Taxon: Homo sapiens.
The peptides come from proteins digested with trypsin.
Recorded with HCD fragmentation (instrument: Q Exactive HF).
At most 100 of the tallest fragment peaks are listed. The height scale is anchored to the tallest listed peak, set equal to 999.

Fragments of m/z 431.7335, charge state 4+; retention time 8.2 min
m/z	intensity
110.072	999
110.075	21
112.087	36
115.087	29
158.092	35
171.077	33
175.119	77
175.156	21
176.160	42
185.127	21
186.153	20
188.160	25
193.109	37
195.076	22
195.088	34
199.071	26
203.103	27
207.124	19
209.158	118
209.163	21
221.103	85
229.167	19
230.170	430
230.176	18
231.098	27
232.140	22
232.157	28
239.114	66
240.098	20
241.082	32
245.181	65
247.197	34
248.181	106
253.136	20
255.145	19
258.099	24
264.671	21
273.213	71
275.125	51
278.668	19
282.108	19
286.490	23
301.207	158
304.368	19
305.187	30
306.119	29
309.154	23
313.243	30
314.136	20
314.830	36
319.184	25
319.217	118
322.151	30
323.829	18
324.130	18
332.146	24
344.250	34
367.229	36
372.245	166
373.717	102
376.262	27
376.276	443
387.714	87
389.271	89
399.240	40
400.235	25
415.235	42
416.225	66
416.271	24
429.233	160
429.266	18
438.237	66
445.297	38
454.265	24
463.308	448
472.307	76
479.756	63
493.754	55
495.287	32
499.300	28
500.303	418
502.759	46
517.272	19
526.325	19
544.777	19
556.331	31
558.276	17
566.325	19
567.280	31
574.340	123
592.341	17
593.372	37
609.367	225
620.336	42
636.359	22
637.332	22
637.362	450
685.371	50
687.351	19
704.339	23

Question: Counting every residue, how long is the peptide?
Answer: It contains 11 residues.

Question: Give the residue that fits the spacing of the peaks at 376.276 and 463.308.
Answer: The distance between the peaks is 87.032, which fits the residue mass of serine (S), 87.032.

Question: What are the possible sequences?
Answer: (tmt)-AAQHHTEEQSK(tmt) (0.99)

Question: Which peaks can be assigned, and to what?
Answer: 110.072 [immonium H], 203.103 [int. TE-CO], 221.103 [int. HT-H2O], 230.170 [cleaved tag], 231.098 [int. TE], 232.157 [y2++], 239.114 [int. HT], 273.213 [a1], 275.125 [int. HH], 301.207 [b1], 319.184 [b4++], 344.250 [a2], 372.245 [b2], 376.276 [y1], 387.714 [b5++], 416.225 [y5-H2O++], 429.233 [b6-H2O++], 438.237 [b6++], 445.297 [y2-H2O], 463.308 [y2], 472.307 [a3], 493.754 [b7-H2O++], 500.303 [b3], 502.759 [b7++], 558.276 [b8-H2O++], 567.280 [b8++], 574.340 [y3-NH3], 609.367 [a4], 620.336 [b4-NH3], 637.362 [b4]

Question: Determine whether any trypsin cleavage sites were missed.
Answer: There are none.

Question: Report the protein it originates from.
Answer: RNA-binding protein 28 (RBM28, Q9NW13), residues 623 to 633.

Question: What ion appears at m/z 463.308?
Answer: At m/z 463.308: y2, corresponding to the last 2 residues (SK), charge 1+.